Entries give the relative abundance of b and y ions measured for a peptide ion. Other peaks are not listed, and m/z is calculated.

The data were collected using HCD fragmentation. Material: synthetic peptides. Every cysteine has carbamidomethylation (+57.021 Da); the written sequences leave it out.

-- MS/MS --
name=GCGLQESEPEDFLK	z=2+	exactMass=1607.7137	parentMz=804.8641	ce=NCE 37
mz	Height	label
147.113	21.6	y1
218.059	42.7	b2
260.197	17.6	y2
275.081	100.0	b3
388.165	10.8	b4
407.265	36.1	y3
516.224	2.3	b5
522.292	28.6	y4
645.266	1.0	b6
651.335	5.2	y5
748.388	94.2	y6
877.430	7.2	y7
964.462	24.7	y8
1093.505	16.7	y9
1221.563	5.5	y10
1334.647	1.4	y11
1391.669	2.4	y12

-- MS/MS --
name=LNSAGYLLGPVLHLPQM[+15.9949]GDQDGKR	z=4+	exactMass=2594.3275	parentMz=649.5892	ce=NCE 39
mz	Height	label
159.092	22.1	y4+++
175.119	57.6	y1
228.134	42.2	b2
302.164	2.7	y5++
303.214	5.5	y2
315.166	20.5	b3
360.235	100.0	y3
386.203	7.9	b4
475.262	13.0	y4
569.626	4.5	y15+++
574.262	28.1	y10++
588.633	4.1	y16+++
603.321	50.0	y5
606.288	4.7	b6
630.804	11.3	y11++
699.333	21.0	y12++
718.348	6.7	y6
719.372	6.6	b7
737.384	3.1	y20+++
755.875	11.5	y13++
775.369	25.0	y7
805.409	9.7	y14++
853.936	9.4	y15++
882.446	25.1	y16++
922.405	7.3	y8
938.989	9.5	y17++
939.501	11.5	b18++
995.531	3.4	y18++
1147.516	71.1	y10
1260.600	14.8	y11
1397.659	9.1	y12

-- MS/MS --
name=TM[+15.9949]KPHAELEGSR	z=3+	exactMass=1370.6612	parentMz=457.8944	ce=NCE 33
mz	Height	label
175.119	14.6	y1
249.090	15.5	b2
262.151	3.8	y2
281.153	3.9	y5++
306.152	14.6	b5++
319.172	56.5	y3
341.671	9.7	b6++
381.193	3.2	y7++
406.192	11.0	b7++
448.215	74.8	y4
449.723	81.5	y8++
462.734	4.1	b8++
474.238	1.7	b4
498.249	100.0	y9++
561.299	92.9	y5
562.296	97.7	y10++
611.297	6.3	b5
635.814	20.5	y11++
682.334	1.3	b6
690.342	68.1	y6
761.379	85.4	y7
811.377	3.8	b7
898.438	32.1	y8
995.490	35.8	y9

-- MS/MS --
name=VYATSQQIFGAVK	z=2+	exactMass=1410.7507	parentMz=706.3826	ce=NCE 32
mz	Height	label
147.113	14.2	y1
246.181	12.5	y2
263.139	100.0	b2
317.218	5.3	y3
334.176	25.7	b3
374.240	30.9	y4
381.729	0.2	y7++
435.224	5.4	b4
445.758	2.2	y8++
489.274	2.9	y9++
521.308	47.5	y5
539.798	2.4	y10++
575.317	0.9	y11++
634.392	24.6	y6
650.314	1.2	b6
656.848	1.1	y12++
762.451	22.6	y7
778.373	2.0	b7
890.509	15.6	y8
977.541	37.9	y9
1038.526	0.4	b9
1078.589	38.8	y10
1149.626	53.5	y11
1166.584	0.4	b11
1312.690	4.9	y12

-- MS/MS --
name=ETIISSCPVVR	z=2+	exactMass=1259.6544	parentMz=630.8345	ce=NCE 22
mz	Height	label
175.119	5.1	y1
231.098	7.8	b2
274.187	2.4	y2
344.182	27.0	b3
373.256	0.5	y3
402.705	0.8	y7++
457.266	14.2	b4
459.247	8.3	y8++
470.309	12.7	y4
515.789	11.7	y9++
544.298	4.4	b5
566.313	1.6	y10++
630.339	29.7	y5
631.330	31.4	b6
717.371	28.9	y6
804.403	100.0	y7
917.487	40.8	y8
1030.571	7.0	y9
1086.550	1.3	b10

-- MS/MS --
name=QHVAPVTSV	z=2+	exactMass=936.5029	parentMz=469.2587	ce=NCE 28
mz	Height	label
118.086	25.5	y1
205.118	100.0	y2
266.125	14.2	b2
267.145	14.8	b5++
306.166	14.5	y3
316.679	5.3	b6++
365.193	23.1	b3
367.203	6.3	b7++
410.719	4.2	b8++
436.230	26.9	b4
502.287	6.8	y5
533.283	9.1	b5
632.352	43.3	b6
733.399	46.3	b7
820.431	21.6	b8

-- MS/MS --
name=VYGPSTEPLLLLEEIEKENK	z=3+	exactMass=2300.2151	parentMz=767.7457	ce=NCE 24
mz	Height	label
147.113	2.7	y1
261.156	2.3	y2
263.139	23.9	b2
320.160	10.5	b3
518.293	1.9	y4
784.451	11.3	y13++
848.972	7.9	y14++
899.496	10.0	y15++
943.012	10.0	y16++
991.538	24.3	y17++
1018.505	2.0	y8
1020.049	100.0	y18++
1021.041	60.1	b18++
1101.581	7.9	y19++
1567.894	3.3	y13

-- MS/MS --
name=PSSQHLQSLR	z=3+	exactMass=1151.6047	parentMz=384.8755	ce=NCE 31
mz	Height	label
175.119	24.8	y1
185.092	7.3	b2
252.150	1.0	y4++
269.124	18.4	b5++
272.124	1.4	b3
288.203	5.5	y2
308.692	1.5	y5++
325.666	2.4	b6++
375.235	36.1	y3
377.222	48.8	y6++
389.696	2.7	b7++
400.183	11.3	b4
441.251	4.8	y7++
484.767	25.1	y8++
503.294	89.7	y4
528.283	100.0	y9++
537.242	19.3	b5
616.378	77.4	y5
650.326	1.9	b6
753.437	38.8	y6
881.495	5.8	y7

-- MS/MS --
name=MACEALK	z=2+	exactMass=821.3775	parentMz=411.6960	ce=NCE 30
mz	Height	label
147.113	16.4	y1
203.085	13.4	b2
260.197	13.7	y2
310.657	3.5	y5++
331.234	16.7	y3
346.176	0.7	y6++
363.116	2.4	b3
460.277	11.6	y4
492.158	0.7	b4
563.195	0.5	b5
620.307	60.2	y5
691.344	100.0	y6

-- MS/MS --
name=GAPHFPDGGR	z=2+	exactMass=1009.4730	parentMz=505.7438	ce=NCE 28
mz	Height	label
129.066	1.5	b2
175.119	2.1	y1
226.119	2.3	b3
289.162	10.8	y3
363.178	6.8	b4
393.188	9.4	y7++
404.189	1.1	y4
441.714	100.0	y8++
477.233	3.5	y9++
501.242	35.3	y5
510.246	14.3	b5
648.310	26.0	y6
722.326	3.4	b7
785.369	7.7	y7
882.422	2.5	y8

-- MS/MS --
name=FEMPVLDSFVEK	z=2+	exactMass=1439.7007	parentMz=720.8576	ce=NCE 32
mz	Height	label
147.113	3.4	y1
276.155	4.4	y2
277.118	100.0	b2
375.224	3.4	y3
408.159	4.0	b3
505.212	1.1	b4
517.282	33.0	y9++
522.292	3.7	y4
582.802	11.6	y10++
609.324	11.4	y5
724.351	13.4	y6
837.435	29.6	y7
936.504	12.5	y8
1033.556	72.0	y9
1164.597	13.7	y10
1293.640	1.3	y11
1294.602	0.9	b11